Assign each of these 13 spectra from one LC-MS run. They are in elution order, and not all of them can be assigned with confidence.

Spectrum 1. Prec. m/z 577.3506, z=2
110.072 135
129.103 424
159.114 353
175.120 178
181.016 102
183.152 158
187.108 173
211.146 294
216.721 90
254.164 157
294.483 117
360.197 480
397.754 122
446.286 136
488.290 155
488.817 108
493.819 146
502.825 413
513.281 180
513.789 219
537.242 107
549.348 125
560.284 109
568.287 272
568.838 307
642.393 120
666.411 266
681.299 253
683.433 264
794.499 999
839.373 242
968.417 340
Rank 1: RAGVPGKKPLM
Estimated probability: 90%
Bond coverage: 4 of 10
From protein: Ribosomal RNA small subunit methyltransferase G (rsmG, A0A8S0Y1Q6)
Taxon: Acididesulfobacillus acetoxydans
Peaks accounted for: int PL-CO 183.152; int PL 211.146; y3 360.197; b8 2+ 397.754; b9 2+ 446.286; y4 488.290; b10-H2O 2+ 493.819; b10 2+ 502.825; prec-NH3 2+ 568.838; b7 666.411; b8 794.499

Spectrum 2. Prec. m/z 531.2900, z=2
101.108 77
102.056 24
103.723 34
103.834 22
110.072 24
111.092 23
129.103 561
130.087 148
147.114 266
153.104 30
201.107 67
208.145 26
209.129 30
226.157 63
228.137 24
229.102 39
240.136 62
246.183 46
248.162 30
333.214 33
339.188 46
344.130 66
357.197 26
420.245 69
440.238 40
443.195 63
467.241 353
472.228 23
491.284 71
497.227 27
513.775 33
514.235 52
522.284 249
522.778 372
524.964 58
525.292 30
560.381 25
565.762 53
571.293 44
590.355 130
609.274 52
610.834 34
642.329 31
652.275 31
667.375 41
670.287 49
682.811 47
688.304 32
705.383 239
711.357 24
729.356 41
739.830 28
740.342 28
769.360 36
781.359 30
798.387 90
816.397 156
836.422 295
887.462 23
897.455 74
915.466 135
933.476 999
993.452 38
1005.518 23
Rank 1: KPMDVASSVK
Estimated probability: 99%
Bond coverage: 9 of 9
From protein: CoB--CoM heterodisulfide reductase iron-sulfur subunit A 2 (DEACI_0456, A0A8S0XUX4)
Taxon: Acididesulfobacillus acetoxydans
Peaks accounted for: a1 101.108; y1-H2O 129.103; y1-NH3 130.087; y1 147.114; int PM-CO 201.107; b2-H2O 208.145; b2-NH3 209.129; b2 226.157; int PM 229.102; y2 246.183; y3 333.214; b3-H2O 339.188; int PMD 344.130; b3 357.197; y4 420.245; int PMDV 443.195; y9 2+ 467.241; b4 472.228; y5 491.284; int PMDVA 514.235; prec-H2O 2+ 522.284; prec-NH3 2+ 522.778; b5 571.293; y6 590.355; b6 642.329; y7 705.383; b7-H2O 711.357; b7 729.356; b8-H2O 798.387; b8 816.397; y8 836.422; b9-H2O 897.455; b9 915.466; y9 933.476

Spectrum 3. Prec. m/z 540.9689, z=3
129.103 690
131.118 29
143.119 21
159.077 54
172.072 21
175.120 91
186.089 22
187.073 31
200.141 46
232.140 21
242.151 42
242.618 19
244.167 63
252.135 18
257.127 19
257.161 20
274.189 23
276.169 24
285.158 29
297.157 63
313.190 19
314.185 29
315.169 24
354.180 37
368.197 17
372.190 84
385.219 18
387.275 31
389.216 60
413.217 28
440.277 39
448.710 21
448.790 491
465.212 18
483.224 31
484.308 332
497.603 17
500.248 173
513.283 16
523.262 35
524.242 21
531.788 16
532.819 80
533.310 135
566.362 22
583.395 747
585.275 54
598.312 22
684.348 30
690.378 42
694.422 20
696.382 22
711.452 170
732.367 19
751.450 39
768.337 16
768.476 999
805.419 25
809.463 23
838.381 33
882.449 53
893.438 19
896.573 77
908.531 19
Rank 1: LQALKGQPTVTHDGR
Estimated probability: 90%
Bond coverage: 9 of 14
Peaks accounted for: y1 175.120; y2 232.140; b2 242.151; y4 2+ 242.618; b3 313.190; y5 585.275; y11 2+ 598.312; y6 684.348; y13 2+ 690.378; y8 882.449

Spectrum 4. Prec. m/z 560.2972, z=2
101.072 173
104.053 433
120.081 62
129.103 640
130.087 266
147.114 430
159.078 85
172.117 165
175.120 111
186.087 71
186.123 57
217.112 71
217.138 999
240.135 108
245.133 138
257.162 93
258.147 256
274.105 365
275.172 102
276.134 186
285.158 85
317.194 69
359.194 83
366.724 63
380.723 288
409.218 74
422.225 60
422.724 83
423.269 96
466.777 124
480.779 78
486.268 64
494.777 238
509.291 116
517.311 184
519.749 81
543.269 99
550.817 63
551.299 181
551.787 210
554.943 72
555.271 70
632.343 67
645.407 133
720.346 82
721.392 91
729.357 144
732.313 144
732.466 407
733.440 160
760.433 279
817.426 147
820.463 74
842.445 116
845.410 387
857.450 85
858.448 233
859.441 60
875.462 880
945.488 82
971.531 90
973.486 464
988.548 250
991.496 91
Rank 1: MLDSREIQK
Estimated probability: 99%
Bond coverage: 5 of 8
From protein: 3-hydroxyacyl-[acyl-carrier-protein] dehydratase FabZ (fabZ, A0A8S0WKZ2)
Taxon: Acididesulfobacillus acetoxydans
Peaks accounted for: imm. Q 101.072; imm. M 104.053; y1-H2O 129.103; y1-NH3 130.087; y1 147.114; a2 217.138; b2 245.133; y2-H2O 257.162; y2-NH3 258.147; y2 275.172; y6 2+ 380.723; y8-NH3 2+ 486.268; y8 2+ 494.777; prec-H2O 2+ 551.299; prec-NH3 2+ 551.787; y6 760.433; y7-H2O 857.450; y7 875.462; a8 945.488; b8 973.486; y8 988.548

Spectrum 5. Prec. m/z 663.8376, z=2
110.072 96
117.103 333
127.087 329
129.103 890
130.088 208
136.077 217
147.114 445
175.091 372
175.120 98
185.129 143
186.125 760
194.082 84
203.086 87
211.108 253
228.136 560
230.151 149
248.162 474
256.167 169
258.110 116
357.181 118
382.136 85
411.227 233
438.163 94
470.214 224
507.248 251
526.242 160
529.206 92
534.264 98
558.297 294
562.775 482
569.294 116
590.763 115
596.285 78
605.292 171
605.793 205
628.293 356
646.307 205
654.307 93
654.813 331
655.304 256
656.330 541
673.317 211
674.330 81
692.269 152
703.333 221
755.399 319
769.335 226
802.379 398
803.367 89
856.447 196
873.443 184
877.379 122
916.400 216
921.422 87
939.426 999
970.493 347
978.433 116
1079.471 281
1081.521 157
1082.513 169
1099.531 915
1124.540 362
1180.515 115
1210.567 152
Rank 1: VQENTVSSATYK
Estimated probability: 95%
Bond coverage: 8 of 11
From protein: Conserved protein (DEACI_0900, A0A8S0W217)
Taxon: Acididesulfobacillus acetoxydans
Peaks accounted for: y1-H2O 129.103; y1-NH3 130.088; imm. Y 136.077; y1 147.114; b2-NH3 211.108; b2 228.136; b3 357.181; y3 411.227; y5 569.294; y11-H2O 2+ 605.292; y11-NH3 2+ 605.793; b6-NH3 654.307; y6 656.330; y7 755.399; y8 856.447; y9 970.493; y10-H2O 1081.521; y10-NH3 1082.513; y10 1099.531; y11-NH3 1210.567
Further peaks fit a co-eluting peptide: AMGKHEDFYTK, charge 2, m/z 663.81; its peaks: b2 203.086; y2 248.162; y4 558.297; b7 769.335; b8 916.400; y7 939.426; b9 1079.471; y9 1124.540; b10 1180.515

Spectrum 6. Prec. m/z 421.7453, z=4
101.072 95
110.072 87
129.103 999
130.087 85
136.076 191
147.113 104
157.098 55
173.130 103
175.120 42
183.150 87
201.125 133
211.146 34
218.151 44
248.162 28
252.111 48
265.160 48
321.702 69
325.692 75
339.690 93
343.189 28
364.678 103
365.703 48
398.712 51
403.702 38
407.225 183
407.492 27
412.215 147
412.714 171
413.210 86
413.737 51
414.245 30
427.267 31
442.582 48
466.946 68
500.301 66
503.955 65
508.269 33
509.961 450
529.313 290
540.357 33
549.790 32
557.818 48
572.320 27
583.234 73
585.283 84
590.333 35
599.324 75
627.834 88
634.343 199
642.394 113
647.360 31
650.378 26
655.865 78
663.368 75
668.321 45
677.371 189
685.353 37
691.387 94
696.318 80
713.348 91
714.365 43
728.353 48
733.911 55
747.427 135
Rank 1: GVERKDVERGQVLAK
Estimated probability: 99%
Bond coverage: 9 of 14
From protein: Elongation factor Tu (tuf, A0A8S0W6T7)
Taxon: Acididesulfobacillus acetoxydans
Peaks accounted for: imm. Q 101.072; a2 129.103; y1-NH3 130.087; y1 147.113; b2 157.098; y2-NH3 201.125; y2 218.151; b6 2+ 343.189; y14 4+ 407.492; int ERK 414.245; y12 3+ 466.946; y9 2+ 500.301; y13 3+ 509.961; y10 2+ 557.818; b11 2+ 627.834; b12 2+ 677.371; b13 2+ 733.911

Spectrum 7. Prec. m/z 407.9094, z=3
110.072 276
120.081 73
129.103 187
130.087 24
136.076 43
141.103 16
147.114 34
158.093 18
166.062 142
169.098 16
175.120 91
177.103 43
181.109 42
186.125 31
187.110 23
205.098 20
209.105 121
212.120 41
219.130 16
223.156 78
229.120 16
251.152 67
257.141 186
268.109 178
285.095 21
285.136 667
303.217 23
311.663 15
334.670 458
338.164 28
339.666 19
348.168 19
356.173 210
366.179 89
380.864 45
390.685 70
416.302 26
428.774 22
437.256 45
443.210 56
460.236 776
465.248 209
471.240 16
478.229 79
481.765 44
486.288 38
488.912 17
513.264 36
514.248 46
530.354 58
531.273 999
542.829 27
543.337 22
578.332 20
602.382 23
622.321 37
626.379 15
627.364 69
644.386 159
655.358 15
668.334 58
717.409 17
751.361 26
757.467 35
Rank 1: HIDVLNNRLK
Estimated probability: 99%
Bond coverage: 8 of 9
From protein: Ferritin-related protein (DEACI_2402, A0A8S0WP70)
Taxon: Acididesulfobacillus acetoxydans
Peaks accounted for: imm. H 110.072; y1-H2O 129.103; y1-NH3 130.087; y1 147.114; a2 223.156; b2 251.152; b3-H2O 348.168; b3 366.179; y3 416.302; y7 2+ 428.774; a4 437.256; b4 465.248; b8 2+ 481.765; y8 2+ 486.288; y9 2+ 542.829; b5 578.332; y5-NH3 627.364; y5 644.386; y6 757.467

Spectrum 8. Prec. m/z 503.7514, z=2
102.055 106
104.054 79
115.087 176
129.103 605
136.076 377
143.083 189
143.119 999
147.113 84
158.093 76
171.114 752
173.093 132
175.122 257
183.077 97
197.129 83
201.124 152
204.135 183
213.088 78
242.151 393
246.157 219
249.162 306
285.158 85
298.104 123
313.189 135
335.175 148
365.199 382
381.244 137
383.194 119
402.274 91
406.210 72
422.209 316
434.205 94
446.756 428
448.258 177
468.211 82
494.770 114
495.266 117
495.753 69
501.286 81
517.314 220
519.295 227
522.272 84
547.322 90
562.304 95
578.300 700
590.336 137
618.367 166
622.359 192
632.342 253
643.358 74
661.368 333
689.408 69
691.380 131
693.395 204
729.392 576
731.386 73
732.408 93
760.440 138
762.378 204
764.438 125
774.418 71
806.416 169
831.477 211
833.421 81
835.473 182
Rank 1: EADIGVSMGK
Estimated probability: 99%
Bond coverage: 7 of 9
From protein: P-type Ca(2+) transporter (DEACI_0138, A0A8S0W547)
Taxon: Acididesulfobacillus acetoxydans
Peaks accounted for: a1 102.055; imm. M 104.054; y1-H2O 129.103; y1 147.113; a2 173.093; b2-H2O 183.077; y2 204.135; b3-H2O 298.104; y3 335.175; y4 422.209; b5-H2O 468.211; y6 578.300; y7 691.380; y8 806.416
Further peaks fit a co-eluting peptide: AVAAAGYKVVG, charge 2, m/z 503.29; its peaks: b2 171.114; b3 242.151; b4 313.189; y4 402.274; y6 622.359; y7 693.395; b8 732.408; y8 764.438; b9 831.477; y9 835.473

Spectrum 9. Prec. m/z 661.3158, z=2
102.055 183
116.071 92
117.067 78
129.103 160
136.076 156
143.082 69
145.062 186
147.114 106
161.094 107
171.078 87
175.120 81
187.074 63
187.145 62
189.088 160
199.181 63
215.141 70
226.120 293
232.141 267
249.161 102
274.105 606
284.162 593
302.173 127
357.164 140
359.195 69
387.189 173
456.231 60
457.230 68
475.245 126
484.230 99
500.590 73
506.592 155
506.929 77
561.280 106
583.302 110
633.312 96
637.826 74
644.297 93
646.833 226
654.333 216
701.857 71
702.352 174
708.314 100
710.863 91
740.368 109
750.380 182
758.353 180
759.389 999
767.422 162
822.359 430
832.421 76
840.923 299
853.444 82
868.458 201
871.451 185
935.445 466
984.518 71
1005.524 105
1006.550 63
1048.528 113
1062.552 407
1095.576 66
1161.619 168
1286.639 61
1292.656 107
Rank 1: SGEILNM[+15.9949]NNWK
Estimated probability: 99%
Bond coverage: 7 of 10
From protein: Propeptide PepSY amd peptidase M4 (DEACI_1129, A0A8S0XAY7)
Taxon: Acididesulfobacillus acetoxydans
Peaks accounted for: imm. E 102.055; a2 117.067; y1-H2O 129.103; b2 145.062; y1 147.114; b3 274.105; a4 359.195; b4 387.189; y4 561.280; y5 708.314; y6 822.359; y7-CH4SO 871.451; y7 935.445; y8 1048.528
Further peaks fit a co-eluting peptide: STIYPQMVGHTIAVHDGR, charge 3, m/z 661.34; its peaks: y1 175.120; b2 189.088; y2 232.141; b3 302.173; y4 484.230; y6 654.333; y7 767.422; y9 1005.524; y10 1062.552; y11 1161.619; y12 1292.656

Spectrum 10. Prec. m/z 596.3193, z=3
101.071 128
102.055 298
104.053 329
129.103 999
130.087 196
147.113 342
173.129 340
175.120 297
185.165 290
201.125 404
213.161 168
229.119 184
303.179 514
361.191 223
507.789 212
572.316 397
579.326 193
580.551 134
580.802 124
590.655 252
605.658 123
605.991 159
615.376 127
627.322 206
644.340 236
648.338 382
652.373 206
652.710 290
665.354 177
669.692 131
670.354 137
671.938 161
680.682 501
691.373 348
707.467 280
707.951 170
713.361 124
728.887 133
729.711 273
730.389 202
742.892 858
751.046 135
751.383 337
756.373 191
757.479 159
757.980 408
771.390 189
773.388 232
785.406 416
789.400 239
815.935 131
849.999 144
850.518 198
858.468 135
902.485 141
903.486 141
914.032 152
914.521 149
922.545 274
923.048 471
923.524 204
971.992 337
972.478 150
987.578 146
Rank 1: SITRADEVVREVEQR
Estimated probability: 90%
Bond coverage: 5 of 14
From protein: 3-oxoacyl-[acyl-carrier-protein] reductase FabG (DEACI_1602, A0A8S0W7T6)
Taxon: Acididesulfobacillus acetoxydans
Peaks accounted for: imm. Q 101.071; imm. E 102.055; a2 173.129; y1 175.120; b2 201.125; y2 303.179; y8 2+ 507.789; y9 2+ 572.316; b6 644.340; b13 2+ 742.892; b7 773.388; y13-NH3 2+ 785.406

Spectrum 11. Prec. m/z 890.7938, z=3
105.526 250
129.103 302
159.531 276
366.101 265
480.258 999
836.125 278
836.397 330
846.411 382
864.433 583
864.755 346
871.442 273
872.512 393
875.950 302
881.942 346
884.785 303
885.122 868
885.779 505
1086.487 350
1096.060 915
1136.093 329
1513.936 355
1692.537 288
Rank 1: RAAAQPLAEANAGSVFRNPPGDYAAR
Estimated probability: 60%
Peaks accounted for: y4 480.258; y8 846.411; y17 2+ 881.942; prec-H2O 3+ 884.785; prec-NH3 3+ 885.122; b22 2+ 1096.060

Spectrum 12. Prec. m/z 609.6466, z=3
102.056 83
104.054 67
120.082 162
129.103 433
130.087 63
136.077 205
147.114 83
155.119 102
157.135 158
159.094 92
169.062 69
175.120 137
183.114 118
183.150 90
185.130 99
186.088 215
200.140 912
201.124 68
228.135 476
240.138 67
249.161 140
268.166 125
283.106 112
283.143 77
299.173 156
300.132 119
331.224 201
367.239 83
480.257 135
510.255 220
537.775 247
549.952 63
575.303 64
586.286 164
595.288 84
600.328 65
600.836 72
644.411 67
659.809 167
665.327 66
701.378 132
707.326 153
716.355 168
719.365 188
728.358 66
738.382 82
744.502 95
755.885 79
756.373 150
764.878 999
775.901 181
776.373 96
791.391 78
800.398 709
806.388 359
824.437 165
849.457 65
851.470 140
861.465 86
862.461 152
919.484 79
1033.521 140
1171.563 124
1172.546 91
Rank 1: NIAPLEDDLTPMADRR
Estimated probability: 99%
Bond coverage: 9 of 15
From protein: P-type Ca(2+) transporter (DEACI_0138, A0A8S0W547)
Taxon: Acididesulfobacillus acetoxydans
Peaks accounted for: imm. E 102.056; imm. M 104.054; int IA-CO 157.135; y1 175.120; int IA 185.130; a2 200.140; b2 228.135; b3 299.173; y2 331.224; y8 2+ 480.257; y13 3+ 510.255; y9 2+ 537.775; y10-H2O 2+ 586.286; y10 2+ 595.288; y11 2+ 659.809; y12 2+ 716.355; y6-NH3 728.358; y13-NH3 2+ 756.373; y13 2+ 764.878; y14-H2O 2+ 791.391; y14 2+ 800.398; y10-H2O 1171.563; y10-NH3 1172.546
Further peaks fit a co-eluting peptide: GQNIVEMNWK, charge 2, m/z 609.80; its peaks: y1 147.114; b2 186.088; b3 300.132; y5 707.326; y6 806.388; y8 1033.521

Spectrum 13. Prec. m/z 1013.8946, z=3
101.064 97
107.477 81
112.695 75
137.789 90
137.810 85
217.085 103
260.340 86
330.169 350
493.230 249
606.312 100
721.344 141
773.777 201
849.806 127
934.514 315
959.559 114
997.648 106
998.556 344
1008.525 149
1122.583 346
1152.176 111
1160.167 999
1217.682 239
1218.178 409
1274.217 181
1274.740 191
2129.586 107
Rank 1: TDIYLDPLIKPLGVNHKFGAEVLETTR
Estimated probability: 90%
Bond coverage: 8 of 26
From protein: Pterin binding enzyme (DEACI_0769, A0A8S0Y358)
Taxon: Acididesulfobacillus acetoxydans
Peaks accounted for: b2 217.085; b3 330.169; b4 493.230; b5 606.312; b6 721.344; y17 2+ 934.514; b17 2+ 959.559; y18 2+ 998.556; y10 1122.583; y21 2+ 1160.167; y22 2+ 1217.682; y22 2+ isotope 1218.178; y23 2+ 1274.217

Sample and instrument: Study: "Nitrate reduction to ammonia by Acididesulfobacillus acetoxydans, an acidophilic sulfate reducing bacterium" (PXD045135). Biological source: Acididesulfobacillus acetoxydans. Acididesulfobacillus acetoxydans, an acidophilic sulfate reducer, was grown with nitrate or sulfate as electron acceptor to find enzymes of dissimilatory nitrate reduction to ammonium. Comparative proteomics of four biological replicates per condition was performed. The sample: strain: DSM 29876; material: cells; medium: anoxic basal medium with glycerol and yeast extract; time: mid-exponential phase; treatment: sulfate as electron acceptor (20 mM sulfate). The peptides come from proteins digested with trypsin. Recorded with HCD fragmentation (instrument: Orbitrap Exploris 480).